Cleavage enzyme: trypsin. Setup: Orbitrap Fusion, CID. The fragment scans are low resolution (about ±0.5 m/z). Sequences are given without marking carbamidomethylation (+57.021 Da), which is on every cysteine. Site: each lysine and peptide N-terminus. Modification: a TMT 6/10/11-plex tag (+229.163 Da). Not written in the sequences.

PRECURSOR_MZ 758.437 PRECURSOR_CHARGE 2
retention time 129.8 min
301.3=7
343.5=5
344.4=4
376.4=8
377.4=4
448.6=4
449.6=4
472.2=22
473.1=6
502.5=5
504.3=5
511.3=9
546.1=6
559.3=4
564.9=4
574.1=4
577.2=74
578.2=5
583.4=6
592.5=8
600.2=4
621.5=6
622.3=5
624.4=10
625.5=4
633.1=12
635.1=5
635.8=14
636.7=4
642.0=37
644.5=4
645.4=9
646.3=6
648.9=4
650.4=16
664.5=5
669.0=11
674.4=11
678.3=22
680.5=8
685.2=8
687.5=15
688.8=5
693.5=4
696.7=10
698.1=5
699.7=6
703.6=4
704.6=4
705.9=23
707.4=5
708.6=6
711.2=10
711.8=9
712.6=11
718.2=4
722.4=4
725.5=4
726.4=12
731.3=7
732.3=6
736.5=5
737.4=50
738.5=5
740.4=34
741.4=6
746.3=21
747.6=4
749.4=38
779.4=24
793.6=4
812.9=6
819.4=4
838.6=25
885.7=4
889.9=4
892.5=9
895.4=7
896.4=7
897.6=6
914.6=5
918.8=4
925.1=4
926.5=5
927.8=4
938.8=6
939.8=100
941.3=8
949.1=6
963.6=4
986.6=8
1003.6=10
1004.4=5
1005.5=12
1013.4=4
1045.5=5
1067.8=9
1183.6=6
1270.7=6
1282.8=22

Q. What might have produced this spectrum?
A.
  APILITTPM(ox)VQS 99%

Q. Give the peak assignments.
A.
577.2	y(5)
678.3	y(6)
779.4	y(7)
892.5	y(8)
1005.5	y(9)
301.3	b(1)
511.3	b(3)
624.4	b(4)
737.4	b(5)
838.6	b(6)
939.8	b(7)
1183.6	b(9)
1282.8	b(10)
559.3	y(5)-18
749.4	prec-18(2+)
578.2	y(5) isotope
625.5	b(4) isotope
738.5	b(5) isotope

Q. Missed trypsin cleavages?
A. Zero missed sites.